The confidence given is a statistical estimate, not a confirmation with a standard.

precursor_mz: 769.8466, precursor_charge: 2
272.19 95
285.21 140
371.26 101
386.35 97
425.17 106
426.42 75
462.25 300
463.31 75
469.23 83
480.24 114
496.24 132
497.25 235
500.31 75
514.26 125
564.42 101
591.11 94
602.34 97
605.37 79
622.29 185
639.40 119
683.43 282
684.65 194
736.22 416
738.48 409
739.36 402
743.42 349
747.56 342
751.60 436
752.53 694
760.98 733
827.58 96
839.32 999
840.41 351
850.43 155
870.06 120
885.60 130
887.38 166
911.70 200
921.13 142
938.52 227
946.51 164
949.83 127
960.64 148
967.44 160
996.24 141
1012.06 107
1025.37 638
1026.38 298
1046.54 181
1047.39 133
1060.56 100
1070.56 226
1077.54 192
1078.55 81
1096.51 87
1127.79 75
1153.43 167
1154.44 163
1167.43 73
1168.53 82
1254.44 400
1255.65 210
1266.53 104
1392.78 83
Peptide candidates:
1) [+57.0215]-LNTGAWGC[+57.0215]C[+57.0215]PFAK [likely, 65%]
2) something else [unlikely, 35%]
Measured neutral mass: 1537.679 Da
Annotated peaks: 462.25 y4, 622.29 y5, 839.32 y7, 1025.37 y8, 1096.51 y9, 1153.43 y10, 1254.44 y11, 285.21 b2, 514.26 b5, 1077.54 b9, 605.37 y5-NH3, 425.17 b4-H2O, 496.24 b5-H2O, 497.25 b5-NH3, 760.98 p-H2O++, 463.31 y4 isotope, 840.41 y7 isotope, 1026.38 y8 isotope, 1078.55 b9 isotope

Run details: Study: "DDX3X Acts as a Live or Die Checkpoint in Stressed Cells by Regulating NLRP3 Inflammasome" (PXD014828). The sample is from Mus musculus. Recorded for this sample: material: bone marrow-derived macrophages; extract: antibody immunoprecipitate, in-gel trypsin/LysC digest. Protein cleavage by trypsin. Data were collected on Q Exactive. Fragment m/z values are accurate only to about 0.5.